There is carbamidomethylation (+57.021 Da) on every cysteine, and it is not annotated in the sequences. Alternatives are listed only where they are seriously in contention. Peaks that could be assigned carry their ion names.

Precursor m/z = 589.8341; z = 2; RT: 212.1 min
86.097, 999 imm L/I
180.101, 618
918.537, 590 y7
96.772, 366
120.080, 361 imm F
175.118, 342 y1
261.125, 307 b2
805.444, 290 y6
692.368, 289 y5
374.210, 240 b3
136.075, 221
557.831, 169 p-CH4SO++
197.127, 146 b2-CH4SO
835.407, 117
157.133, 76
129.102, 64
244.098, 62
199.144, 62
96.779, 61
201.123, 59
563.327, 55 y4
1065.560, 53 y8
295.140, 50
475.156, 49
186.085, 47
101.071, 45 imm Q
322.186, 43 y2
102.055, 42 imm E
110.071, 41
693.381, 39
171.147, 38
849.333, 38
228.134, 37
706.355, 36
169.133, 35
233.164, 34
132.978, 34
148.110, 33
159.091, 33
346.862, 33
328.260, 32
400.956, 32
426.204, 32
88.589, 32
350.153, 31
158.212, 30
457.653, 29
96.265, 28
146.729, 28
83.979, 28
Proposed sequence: LM[Oxidation]LIEQLFR [secure]
Chemical formula: C54H91N13O14S | Share of listed intensity explained: 61% | Bond coverage: 7 of 8 | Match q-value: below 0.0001

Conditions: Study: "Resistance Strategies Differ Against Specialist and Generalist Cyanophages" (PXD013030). Experimental condition: organism: Synechococcus; treatment: cyanophage infection. The protease here was trypsin. Note that the data were acquired on Q Exactive with HCD fragmentation.